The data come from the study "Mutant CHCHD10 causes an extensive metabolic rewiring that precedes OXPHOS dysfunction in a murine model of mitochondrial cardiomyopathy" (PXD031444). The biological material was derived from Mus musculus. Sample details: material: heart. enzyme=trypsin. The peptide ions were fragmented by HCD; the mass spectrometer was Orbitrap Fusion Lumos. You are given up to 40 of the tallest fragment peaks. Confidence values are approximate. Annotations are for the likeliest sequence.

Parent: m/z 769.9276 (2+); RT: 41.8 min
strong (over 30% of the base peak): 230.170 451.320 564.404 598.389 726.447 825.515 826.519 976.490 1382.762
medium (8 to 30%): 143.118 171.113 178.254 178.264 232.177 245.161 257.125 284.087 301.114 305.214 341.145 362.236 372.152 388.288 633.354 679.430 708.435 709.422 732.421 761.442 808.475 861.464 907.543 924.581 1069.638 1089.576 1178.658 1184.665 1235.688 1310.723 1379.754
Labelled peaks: 143.118: a2; 171.113: b2; 257.125: internal AGQ; 301.114: internal GQD; 305.214: cleaved tag; 372.152: internal AGQD; 451.320: y1; 598.389: y2; 708.435: y3-18; 709.422: y3-17; 726.447: y3; 825.515: y4; 924.581: y5
First choice: VAGQDGSVVQFK[TMTpro] (prob. 99%)
Formula: C62[13C]7H112N16[15N]2O21 | Bonds covered: 6 of 11 | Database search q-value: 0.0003 | Observed mass: 1537.841 Da | Stretches of unproven order: V1-A2, G3-S7